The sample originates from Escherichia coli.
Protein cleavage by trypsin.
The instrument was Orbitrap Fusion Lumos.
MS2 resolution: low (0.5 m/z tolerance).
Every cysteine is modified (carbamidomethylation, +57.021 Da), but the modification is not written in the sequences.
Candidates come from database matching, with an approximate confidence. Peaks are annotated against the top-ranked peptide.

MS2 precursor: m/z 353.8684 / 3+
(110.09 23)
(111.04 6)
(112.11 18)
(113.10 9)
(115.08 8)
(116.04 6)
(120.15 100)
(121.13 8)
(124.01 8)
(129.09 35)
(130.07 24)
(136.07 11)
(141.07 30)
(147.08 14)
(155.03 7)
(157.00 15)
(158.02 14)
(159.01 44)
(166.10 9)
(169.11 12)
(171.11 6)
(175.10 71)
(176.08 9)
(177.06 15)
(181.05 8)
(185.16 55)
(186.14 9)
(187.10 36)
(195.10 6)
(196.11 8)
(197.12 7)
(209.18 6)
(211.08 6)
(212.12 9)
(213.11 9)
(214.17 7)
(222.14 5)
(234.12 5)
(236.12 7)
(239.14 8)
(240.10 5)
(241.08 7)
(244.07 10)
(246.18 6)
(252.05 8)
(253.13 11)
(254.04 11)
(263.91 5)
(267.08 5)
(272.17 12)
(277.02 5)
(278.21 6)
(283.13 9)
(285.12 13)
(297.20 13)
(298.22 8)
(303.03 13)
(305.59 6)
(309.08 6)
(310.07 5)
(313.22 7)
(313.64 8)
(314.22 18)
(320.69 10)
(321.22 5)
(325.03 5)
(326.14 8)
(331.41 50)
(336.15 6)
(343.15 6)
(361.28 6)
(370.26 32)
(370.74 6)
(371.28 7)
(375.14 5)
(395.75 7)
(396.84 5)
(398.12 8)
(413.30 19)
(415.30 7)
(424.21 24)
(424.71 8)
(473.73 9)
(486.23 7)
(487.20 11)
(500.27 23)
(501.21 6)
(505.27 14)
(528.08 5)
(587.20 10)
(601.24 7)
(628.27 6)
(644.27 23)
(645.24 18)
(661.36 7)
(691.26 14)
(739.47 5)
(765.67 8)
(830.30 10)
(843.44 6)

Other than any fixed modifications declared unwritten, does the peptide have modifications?
None.

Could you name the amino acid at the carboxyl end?
Arginine, R.

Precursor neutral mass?
The m/z less the proton mass (1.00728), all multiplied by 3, is 1058.583 Da.

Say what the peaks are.
ion	m/z
y1+	175.10
y5++	303.03
y6+	661.36
y7++	395.75
y8++	424.21
y9++	473.73
b6++	272.17
y2-NH3+	314.22
y3-NH3+	413.30
y4-NH3+	500.27
a2+	185.16
y6++ or y2+	331.41
y4-NH3+ isotope	501.21

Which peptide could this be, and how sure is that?
1. LVGEGSSVRR (confidence 0.99)

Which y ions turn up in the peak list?
y1, y5, y6, y7, y8 and y9.

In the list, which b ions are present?
b6.

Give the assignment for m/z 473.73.
That peak, m/z 473.73, is y9++: the last 9 residues (VGEGSSVRR), charge 2+.

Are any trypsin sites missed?
1 found, after R9.